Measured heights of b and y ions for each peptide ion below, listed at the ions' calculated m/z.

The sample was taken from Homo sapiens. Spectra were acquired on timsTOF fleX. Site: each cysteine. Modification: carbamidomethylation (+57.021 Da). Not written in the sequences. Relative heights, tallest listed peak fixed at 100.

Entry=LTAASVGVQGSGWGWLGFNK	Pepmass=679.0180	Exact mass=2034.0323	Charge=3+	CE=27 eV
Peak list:
668.825 | 100.0 "y12^2"
578.330 | 91.4 "y5"
532.769 | 80.7 "y9^2"
699.404 | 77.1 "b8"
504.259 | 74.3 "y8^2"
600.335 | 69.3 "b7"
465.246 | 67.1 "y4"
746.870 | 64.3 "y14^2"
215.139 | 60.0 "b2"
971.516 | 57.9 "b11"
444.245 | 57.1 "b5"
576.285 | 55.7 "y10^2"
408.224 | 54.3 "y3"
604.796 | 49.3 "y11^2"
875.439 | 45.7 "y17^2"
827.462 | 41.4 "b9"
839.920 | 41.4 "y16^2"
1028.537 | 41.4 "b12"
543.314 | 38.6 "b6"
1457.717 | 32.9 "b15"
821.430 | 30.0 "y7"
357.213 | 24.3 "b4"
1064.531 | 18.6 "y9"
884.484 | 17.1 "b10"
764.409 | 15.7 "y6"
1151.563 | 15.7 "y10"
961.481 | 15.0 "y19^2"
1007.510 | 14.3 "y8"
1208.585 | 6.4 "y11"
1214.616 | 6.4 "b13"
1271.638 | 6.4 "b14"

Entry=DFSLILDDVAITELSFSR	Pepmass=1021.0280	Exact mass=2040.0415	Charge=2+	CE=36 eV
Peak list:
409.219 | 100.0 "y3"
350.135 | 83.3 "b3"
576.303 | 82.2 "b5"
839.426 | 70.0 "y7"
1089.546 | 63.3 "b10"
804.414 | 61.1 "b7"
1202.630 | 58.9 "b11"
952.510 | 56.7 "y8"
496.251 | 55.6 "y4"
1632.837 | 52.2 "b15"
919.441 | 48.9 "b8"
1023.547 | 46.7 "y9"
1352.669 | 37.8 "y12"
1578.837 | 31.1 "y14"
1303.678 | 28.9 "b12"
1018.509 | 26.7 "b9"
738.378 | 21.1 "y6"
689.387 | 10.0 "b6"
1122.615 | 10.0 "y10"

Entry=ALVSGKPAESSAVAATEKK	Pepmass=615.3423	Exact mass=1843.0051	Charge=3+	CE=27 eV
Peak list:
324.190 | 100.0 "y6^2"
780.915 | 91.3 "y16^2"
830.449 | 59.4 "y17^2"
724.435 | 53.1 "b8"
737.399 | 52.5 "y15^2"
708.888 | 49.4 "y14^2"
549.793 | 42.5 "b12^2"
647.372 | 38.7 "y6"
576.335 | 35.0 "y5"
746.441 | 35.0 "y7"
670.364 | 30.6 "b15^2"
904.510 | 26.2 "y9"
1288.674 | 24.4 "y13"
817.478 | 19.4 "y8"
1098.579 | 5.6 "b12"

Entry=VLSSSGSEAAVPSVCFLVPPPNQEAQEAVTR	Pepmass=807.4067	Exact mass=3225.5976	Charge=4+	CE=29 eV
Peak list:
718.860 | 100.0 "y13^2"
1085.547 | 56.6 "b12"
824.936 | 52.2 "y15^2"
747.352 | 48.5 "b8"
1120.062 | 45.6 "y20^2"
621.807 | 44.8 "y11^2"
774.410 | 42.7 "y7"
575.315 | 41.9 "y5"
1578.747 | 39.7 "b16"
670.334 | 37.5 "y12^2"
703.373 | 32.3 "y6"
889.426 | 29.4 "b10"
768.394 | 27.9 "y14^2"
903.453 | 25.7 "y8"
988.495 | 16.9 "b11"

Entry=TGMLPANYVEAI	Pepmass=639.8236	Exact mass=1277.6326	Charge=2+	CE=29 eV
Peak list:
403.201 | 100.0 "b4"
1147.545 | 97.3 "b11"
876.446 | 78.9 "y8"
848.397 | 77.1 "b8"
332.182 | 74.3 "y3"
290.117 | 72.5 "b3"
571.291 | 68.8 "b6"
594.313 | 67.9 "y5"
685.334 | 65.1 "b7"
500.254 | 61.5 "b5"
947.466 | 55.0 "b9"
431.250 | 53.2 "y4"
708.356 | 51.4 "y6"
1076.508 | 20.2 "b10"
989.530 | 17.4 "y9"

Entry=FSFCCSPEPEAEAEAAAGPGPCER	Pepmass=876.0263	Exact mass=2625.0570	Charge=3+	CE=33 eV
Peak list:
772.341 | 100.0 "y7"
715.319 | 38.5 "y6"
843.378 | 25.2 "y8"
358.163 | 24.7 "y6^2"
457.711 | 22.6 "y9^2"
542.207 | 22.1 "b4"
806.357 | 21.8 "y16^2"
914.415 | 21.3 "y9"
618.266 | 19.0 "y5"
593.269 | 17.7 "y12^2"
657.791 | 16.1 "y13^2"
985.452 | 15.8 "y10"
1015.365 | 13.8 "b8"
386.674 | 13.0 "y7^2"
1512.577 | 13.0 "b13"
789.269 | 12.7 "b6"
1312.497 | 12.2 "b11"
382.176 | 12.0 "b3"
1185.532 | 10.9 "y12"
1385.611 | 10.9 "y14"
561.245 | 10.1 "y4"
1241.460 | 10.1 "b10"
1441.540 | 8.6 "b12"
1114.495 | 8.3 "y11"
557.751 | 7.5 "y11^2"
702.237 | 5.2 "b5"

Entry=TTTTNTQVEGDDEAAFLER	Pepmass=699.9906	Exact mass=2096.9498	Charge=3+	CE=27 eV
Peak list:
706.388 | 100.0 "y6"
564.314 | 92.9 "y4"
635.351 | 64.3 "y5"
748.347 | 61.9 "b7"
620.289 | 50.8 "b6"
950.458 | 49.2 "y8"
790.365 | 46.8 "y14^2"
847.416 | 42.1 "b8"
304.162 | 41.3 "y2"
835.431 | 34.1 "y7"
1065.485 | 32.5 "y9"
1148.507 | 31.0 "b11"
1033.480 | 19.0 "b10"
976.458 | 18.2 "b9"
1122.506 | 17.5 "y10"
675.812 | 16.7 "y12^2"
1263.534 | 15.9 "b12"
626.278 | 7.1 "y11^2"

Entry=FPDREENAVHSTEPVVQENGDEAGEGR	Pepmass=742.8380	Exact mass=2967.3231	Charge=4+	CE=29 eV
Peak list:
641.794 | 100.0 "b11^2"
854.900 | 100.0 "b15^2"
1090.006 | 91.6 "b19^2"
517.213 | 88.4 "y10^2"
805.366 | 88.4 "b14^2"
618.284 | 86.3 "y6"
418.204 | 77.9 "y4"
790.333 | 77.9 "y8"
489.242 | 76.9 "y5"
904.434 | 76.9 "b16^2"
452.691 | 74.8 "y9^2"
692.318 | 73.7 "b12^2"
645.299 | 72.6 "b5"
904.375 | 69.5 "y9"
581.242 | 65.3 "y11^2"
1058.490 | 63.1 "b9"
1033.418 | 58.9 "y10"
756.839 | 49.5 "b13^2"
968.463 | 49.5 "b17^2"
630.776 | 26.3 "y12^2"
1161.477 | 21.1 "y11"
733.311 | 20.0 "y7"
1195.549 | 9.5 "b10"

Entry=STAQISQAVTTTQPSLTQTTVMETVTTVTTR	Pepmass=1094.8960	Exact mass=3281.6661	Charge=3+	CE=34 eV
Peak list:
678.378 | 100.0 "y6"
1317.664 | 72.1 "b13"
588.299 | 62.5 "b6"
276.167 | 61.8 "y2"
577.330 | 61.0 "y5"
377.214 | 54.4 "y3"
501.267 | 52.9 "b5"
1088.558 | 51.5 "b11"
1138.577 | 46.3 "y10"
878.494 | 44.8 "y8"
777.446 | 42.7 "y7"
787.394 | 42.7 "b8"
983.512 | 42.7 "y18^2"
476.283 | 41.9 "y4"
1098.065 | 41.9 "y20^2"
886.463 | 37.5 "b9"
1391.711 | 37.5 "y26^2"
716.357 | 33.1 "b7"
1248.647 | 30.2 "y23^2"
1199.113 | 27.9 "y22^2"
1338.693 | 25.0 "y12"
987.511 | 22.1 "b10"
1007.537 | 19.8 "y9"
1189.606 | 15.4 "b12"

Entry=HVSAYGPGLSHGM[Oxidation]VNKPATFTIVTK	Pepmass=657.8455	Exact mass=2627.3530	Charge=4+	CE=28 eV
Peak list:
489.287 | 100.0 "y9^2"
553.773 | 94.4 "b11^2"
761.919 | 92.5 "y14^2"
705.335 | 79.4 "b14^2"
830.448 | 75.7 "y15^2"
1007.543 | 75.7 "y19^2"
762.357 | 68.2 "b15^2"
977.567 | 68.2 "y9"
324.167 | 61.7 "b3"
882.447 | 60.7 "b9"
826.404 | 54.2 "b16^2"
910.449 | 53.3 "b18^2"
959.017 | 53.3 "y18^2"
561.361 | 50.5 "y5"
1141.573 | 50.5 "b22^2"
809.477 | 44.8 "y7"
880.514 | 41.1 "y8"
1036.054 | 40.2 "y20^2"
769.363 | 32.7 "b8"
615.289 | 22.4 "b6"
708.429 | 21.5 "y6"
659.890 | 19.6 "y12^2"
969.479 | 8.4 "b10"

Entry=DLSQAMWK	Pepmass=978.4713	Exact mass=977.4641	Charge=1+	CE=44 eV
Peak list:
646.286 | 100.0 "b6"
832.366 | 91.2 "b7"
515.246 | 65.7 "b5"
464.233 | 58.8 "y3"
663.328 | 40.2 "y5"
535.270 | 28.4 "y4"
863.444 | 26.5 "y7"
750.360 | 8.8 "y6"